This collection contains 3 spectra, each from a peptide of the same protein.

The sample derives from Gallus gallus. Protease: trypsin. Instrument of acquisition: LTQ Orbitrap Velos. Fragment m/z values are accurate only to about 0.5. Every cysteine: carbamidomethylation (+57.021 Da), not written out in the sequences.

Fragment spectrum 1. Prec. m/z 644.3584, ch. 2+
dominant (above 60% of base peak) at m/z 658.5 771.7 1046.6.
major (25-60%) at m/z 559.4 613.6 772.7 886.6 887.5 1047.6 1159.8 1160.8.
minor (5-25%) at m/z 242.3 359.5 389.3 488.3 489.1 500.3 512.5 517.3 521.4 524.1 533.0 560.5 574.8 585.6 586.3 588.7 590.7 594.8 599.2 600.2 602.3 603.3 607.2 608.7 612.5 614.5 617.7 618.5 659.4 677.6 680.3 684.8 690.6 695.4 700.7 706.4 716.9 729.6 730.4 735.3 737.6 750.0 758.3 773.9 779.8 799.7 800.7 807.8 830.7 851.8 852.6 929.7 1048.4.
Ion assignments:
| m/z | ion |
|---|---|
| 359.5 | y3 +LAR |
| 488.3 | y4 +E |
| 559.4 | y5 +A |
| 658.5 | y6 +V |
| 771.7 | y7 +I |
| 886.6 | y8 +D |
| 1046.6 | y9 +C |
| 524.1 | y9++ |
| 1159.8 | y10 +I |
| 242.3 | b2 +KI |
| 517.3 | b4 +CD |
| 729.6 | b6 +IV |
| 929.7 | b8 +AE |
| 500.3 | b4-NH3 |
| 612.5 | b5-H2O |
| 560.5 | y5 iso1 |
| 659.4 | y6 iso1 |
| 730.4 | b6 iso1 |
| 772.7 | y7 iso1 |
| 887.5 | y8 iso1 |
| 1047.6 | y9 iso1 |
| 1160.8 | y10 iso1 |
Possible sequences:
1. KICDIVAELAR, probability 0.99

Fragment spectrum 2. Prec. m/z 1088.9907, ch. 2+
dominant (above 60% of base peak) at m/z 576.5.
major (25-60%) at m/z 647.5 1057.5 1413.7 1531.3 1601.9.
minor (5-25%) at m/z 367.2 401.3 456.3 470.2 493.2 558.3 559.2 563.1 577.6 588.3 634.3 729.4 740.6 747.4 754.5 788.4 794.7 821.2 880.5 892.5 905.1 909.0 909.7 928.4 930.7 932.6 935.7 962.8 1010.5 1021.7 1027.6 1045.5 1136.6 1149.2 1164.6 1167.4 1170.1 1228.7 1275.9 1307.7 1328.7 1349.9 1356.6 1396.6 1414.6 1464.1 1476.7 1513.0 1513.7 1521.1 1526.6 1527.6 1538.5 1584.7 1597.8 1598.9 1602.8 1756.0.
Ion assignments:
| m/z | ion |
|---|---|
| 576.5 | y5 |
| 647.5 | y6 +A |
| 794.7 | y7 +F |
| 909.7 | y8 +D |
| 1010.5 | y9 +T |
| 1228.7 | y11 +M[Oxidation]A |
| 1356.6 | y12 +Q |
| 1413.7 | y13 +G |
| 1526.6 | y14 +I |
| 1597.8 | y15 +A |
| 821.2 | b8 |
| 1167.4 | b11 +QM[Oxidation]A |
| 1601.9 | b15 |
| 1756.0 | b17 +PG |
| 558.3 | y5-H2O |
| 559.2 | y5-NH3 |
| 892.5 | y8-NH3 |
| 1396.6 | y13-NH3 |
| 634.3 | b6-NH3 |
| 747.4 | b7-NH3 |
| 932.6 | b9-NH3 |
| 1513.7 | b14-NH3 |
| 1584.7 | b15-NH3 |
| 577.6 | y5 iso1 |
| 1414.6 | y13 iso1 |
| 1527.6 | y14 iso1 |
| 1598.9 | y15 iso1 |
| 1602.8 | b15 iso1 |
Possible sequences:
1. YAACNAIGQM[Oxidation]ATDFAPGFQK, probability 0.99

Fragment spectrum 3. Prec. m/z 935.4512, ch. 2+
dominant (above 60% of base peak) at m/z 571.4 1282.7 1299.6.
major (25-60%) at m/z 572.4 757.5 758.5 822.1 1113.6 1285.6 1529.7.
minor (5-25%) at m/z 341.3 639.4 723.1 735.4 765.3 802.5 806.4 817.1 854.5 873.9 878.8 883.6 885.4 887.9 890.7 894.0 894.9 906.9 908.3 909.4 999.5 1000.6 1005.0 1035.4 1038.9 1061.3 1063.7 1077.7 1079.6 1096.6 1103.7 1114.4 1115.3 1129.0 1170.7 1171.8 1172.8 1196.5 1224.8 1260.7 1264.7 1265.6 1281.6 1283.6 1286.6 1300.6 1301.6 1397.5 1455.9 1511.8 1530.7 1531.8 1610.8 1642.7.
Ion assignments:
| m/z | ion |
|---|---|
| 571.4 | y5 |
| 757.5 | y6 +W |
| 999.5 | y8 +NQ |
| 1113.6 | y9 +N |
| 1170.7 | y10 +G |
| 1285.6 | y11 +D |
| 1529.7 | y13 +DE |
| 1642.7 | y14 +I |
| 822.1 | y14++ |
| 1299.6 | b11 |
| 1610.8 | b14 +PDV |
| 854.5 | b8-NH3 |
| 1281.6 | b11-H2O |
| 341.3 | b3 or y3-H2O |
| 1096.6 | y9-NH3 or b10-NH3 |
| 1511.8 | b13 or y13-H2O |
| 572.4 | y5 iso1 |
| 1114.4 | y9 iso1 |
| 1286.6 | y11 iso1 |
| 1300.6 | b11 iso1 |
| 1530.7 | y13 iso1 |
Possible sequences:
1. NLIDEDGNNQWPDVLK, probability 0.99

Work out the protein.
Importin-5 (IPO5, A0A8V0XP15).

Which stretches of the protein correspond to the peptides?
KICDIVAELAR (170-180), NLIDEDGNNQWPDVLK (181-196), YAACNAIGQMATDFAPGFQK (479-498).

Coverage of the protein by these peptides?
Coverage 4% (47/1159 residues).